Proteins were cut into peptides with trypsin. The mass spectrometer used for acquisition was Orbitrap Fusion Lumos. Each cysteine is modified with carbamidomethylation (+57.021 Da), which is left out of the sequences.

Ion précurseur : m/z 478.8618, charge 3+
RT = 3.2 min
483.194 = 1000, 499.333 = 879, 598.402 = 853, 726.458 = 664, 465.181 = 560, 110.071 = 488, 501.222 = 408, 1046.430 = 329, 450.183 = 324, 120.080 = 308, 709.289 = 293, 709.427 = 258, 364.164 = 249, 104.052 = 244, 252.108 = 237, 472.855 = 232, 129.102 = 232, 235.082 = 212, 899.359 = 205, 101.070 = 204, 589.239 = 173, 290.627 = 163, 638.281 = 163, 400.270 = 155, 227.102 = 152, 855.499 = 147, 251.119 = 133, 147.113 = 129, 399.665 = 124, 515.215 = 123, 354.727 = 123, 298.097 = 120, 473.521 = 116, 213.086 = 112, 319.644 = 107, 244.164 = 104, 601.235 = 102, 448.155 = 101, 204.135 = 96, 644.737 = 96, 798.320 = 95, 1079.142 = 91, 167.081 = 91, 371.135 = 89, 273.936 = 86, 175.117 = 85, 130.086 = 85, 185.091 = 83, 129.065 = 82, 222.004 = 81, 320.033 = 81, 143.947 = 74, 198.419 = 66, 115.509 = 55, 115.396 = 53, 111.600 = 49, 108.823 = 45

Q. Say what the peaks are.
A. 147.113 (y(1)); 204.135 (y(2)); 364.164 (y(3)); 501.222 (y(4)); 251.119 (y(4)^2); 638.281 (y(5)); 319.644 (y(5)^2); 798.320 (y(6)); 399.665 (y(6)^2); 899.359 (y(7)); 450.183 (y(7)^2); 1046.430 (y(8)); 589.239 (y(9)^2); 644.737 (b(10)^2); 129.102 (y(1)-H2O); 130.086 (y(1)-NH3); 371.135 (b(3)-H2O); 101.070 (a(1)); 472.855 (precursor-H2O^3); 104.052 (immonium M); 110.071 (immonium H); 120.080 (immonium F)

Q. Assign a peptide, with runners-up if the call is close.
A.
- QEMFTCHHCGK, probability 0.99

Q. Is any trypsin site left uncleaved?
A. Missed cleavages: none.